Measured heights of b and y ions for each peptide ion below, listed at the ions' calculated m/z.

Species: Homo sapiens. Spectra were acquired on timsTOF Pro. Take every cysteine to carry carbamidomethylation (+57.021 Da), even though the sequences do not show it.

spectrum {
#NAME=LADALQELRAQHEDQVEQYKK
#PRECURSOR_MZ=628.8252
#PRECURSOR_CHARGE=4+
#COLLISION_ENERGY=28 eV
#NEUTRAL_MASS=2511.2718
300.155   534 [b3]; 371.193   180 [b4]; 438.271   714 [y3]; 484.277   428 [b5]; 566.330   174 [y4];
652.318   671 [y10^2]; 695.372   292 [y5]; 738.384   758 [b13^2]; 751.865   609 [y12^2]; 794.441   130 [y6];
829.916   919 [y13^2]; 859.926   541 [b15^2]; 886.458   1000 [y14^2]; 922.499   460 [y7]; 1015.008   534 [y16^2];
1037.526   838 [y8]; 1038.011   776 [b18^2]; 1303.628   466 [y10]
}

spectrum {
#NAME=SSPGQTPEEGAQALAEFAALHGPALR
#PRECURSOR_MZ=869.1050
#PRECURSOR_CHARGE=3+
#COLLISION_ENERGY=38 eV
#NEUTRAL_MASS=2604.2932
272.124   213 [b3]; 288.203   470 [y2]; 329.146   201 [b4]; 417.751   225 [y8^2]; 453.269   249 [y9^2];
456.293   166 [y4]; 457.204   346 [b5]; 513.314   491 [y5]; 526.804   385 [y10^2]; 558.252   530 [b6];
626.844   373 [y12^2]; 650.373   414 [y6]; 683.385   65 [y13^2]; 763.457   115 [y7]; 782.933   243 [y15^2];
784.347   148 [b8]; 818.452   290 [y16^2]; 834.494   210 [y8]; 846.963   293 [y17^2]; 905.532   343 [y9];
911.484   243 [y18^2]; 913.390   308 [b9]; 976.005   207 [y19^2]; 1024.532   1000 [y20^2]; 1047.000   260 [b21^2];
1052.600   71 [y10]; 1075.055   308 [y21^2]; 1075.511   536 [b22^2]; 1139.085   151 [y22^2]; 1167.595   234 [y23^2];
1169.507   133 [b12]; 1181.643   293 [y11]; 1216.098   180 [b25^2]; 1216.122   195 [y24^2]; 1240.544   89 [b13];
1252.680   62 [y12]; 1436.801   204 [y14]
}

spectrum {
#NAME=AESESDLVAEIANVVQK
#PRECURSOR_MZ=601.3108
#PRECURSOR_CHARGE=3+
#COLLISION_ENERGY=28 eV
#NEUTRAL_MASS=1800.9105
450.761   780 [y8^2]; 587.351   266 [y5]; 619.221   973 [b6]; 658.388   1000 [y6]; 831.373   459 [b8];
900.515   303 [y8]; 971.552   688 [y9]; 1031.453   504 [b10]
}

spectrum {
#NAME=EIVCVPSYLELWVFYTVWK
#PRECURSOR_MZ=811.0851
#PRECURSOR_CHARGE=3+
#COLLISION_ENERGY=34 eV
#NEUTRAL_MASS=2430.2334
243.134   461 [b2]; 333.192   670 [y2]; 342.202   594 [b3]; 432.261   467 [y3]; 471.758   560 [y7^2];
502.233   473 [b4]; 533.308   571 [y4]; 564.797   725 [y8^2]; 601.301   604 [b5]; 621.340   286 [y9^2];
696.372   1000 [y5]; 698.354   192 [b6]; 785.386   670 [b7]; 843.440   313 [y6]; 915.977   758 [y14^2];
942.508   461 [y7]; 948.450   341 [b8]; 965.511   566 [y15^2]; 1061.534   181 [b9]; 1128.588   544 [y8];
1190.576   291 [b10]; 1241.672   258 [y9]; 1303.660   335 [b11]
}

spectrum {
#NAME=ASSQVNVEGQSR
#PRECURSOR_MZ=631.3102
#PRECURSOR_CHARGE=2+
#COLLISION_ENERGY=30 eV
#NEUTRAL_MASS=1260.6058
374.167   537 [b4]; 390.210   587 [y3]; 447.231   729 [y4]; 473.235   68 [b5]; 576.274   480 [y5];
587.278   186 [b6]; 675.342   695 [y6]; 686.347   260 [b7]; 789.385   1000 [y7]; 888.453   655 [y8];
1016.512   463 [y9]; 1103.544   249 [y10]
}

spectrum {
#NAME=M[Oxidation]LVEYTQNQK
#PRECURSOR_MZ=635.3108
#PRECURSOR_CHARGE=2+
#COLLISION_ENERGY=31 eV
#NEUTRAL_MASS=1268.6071
261.127   393 [b2]; 360.195   1000 [b3]; 389.214   439 [y3]; 489.238   393 [b4]; 517.273   971 [y4];
618.321   497 [y5]; 652.301   734 [b5]; 781.384   694 [y6]; 910.427   948 [y7]; 1009.495   370 [y8];
1122.579   127 [y9]
}

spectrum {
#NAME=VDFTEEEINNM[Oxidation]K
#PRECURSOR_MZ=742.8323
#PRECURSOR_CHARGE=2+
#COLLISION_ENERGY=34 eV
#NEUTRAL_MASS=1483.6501
215.103   831 [b2]; 294.148   528 [y2]; 362.171   524 [b3]; 408.191   81 [y3]; 463.219   489 [b4];
522.234   593 [y4]; 592.261   453 [b5]; 635.318   319 [y5]; 721.304   228 [b6]; 764.361   1000 [y6];
850.346   72 [b7]; 893.403   902 [y7]; 963.431   260 [b8]; 1022.446   355 [y8]; 1077.474   134 [b9];
1123.494   332 [y9]; 1191.516   65 [b10]; 1270.562   150 [y10]; 1385.589   150 [y11]
}

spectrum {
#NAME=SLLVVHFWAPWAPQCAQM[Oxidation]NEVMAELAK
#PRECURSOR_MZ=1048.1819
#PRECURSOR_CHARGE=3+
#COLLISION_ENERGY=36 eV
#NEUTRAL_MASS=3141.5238
331.234   600 [y3]; 576.275   559 [y10^2]; 649.403   483 [b6]; 704.382   462 [b12^2]; 761.423   510 [y7];
868.394   1000 [y15^2]; 903.913   476 [y16^2]; 982.551   510 [b8]; 996.501   297 [b17^2]; 1004.508   276 [y9];
1045.479   441 [y18^2]; 1053.588   145 [b9]; 1342.135   697 [b23^2]
}

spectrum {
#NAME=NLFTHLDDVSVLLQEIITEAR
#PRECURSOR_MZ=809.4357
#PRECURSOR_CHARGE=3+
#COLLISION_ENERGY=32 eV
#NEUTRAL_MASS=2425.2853
375.199   672 [y3]; 476.246   656 [y4]; 476.250   240 [b4]; 589.330   592 [y5]; 613.309   696 [b5];
677.854   576 [b12^2]; 702.414   1000 [y6]; 734.396   736 [b13^2]; 831.457   464 [y7]; 956.447   80 [b8];
959.516   344 [y8]; 1241.616   712 [b11]
}

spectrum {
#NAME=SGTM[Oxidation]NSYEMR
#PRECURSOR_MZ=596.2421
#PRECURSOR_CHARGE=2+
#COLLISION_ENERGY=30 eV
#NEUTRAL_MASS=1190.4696
246.108   770 [b3]; 306.159   981 [y2]; 393.144   689 [b4]; 435.202   292 [y3]; 507.187   391 [b5];
594.219   180 [b6]; 598.265   677 [y4]; 685.297   1000 [y5]; 799.340   919 [y6]; 886.325   317 [b8];
946.376   665 [y7]; 1047.423   137 [y8]
}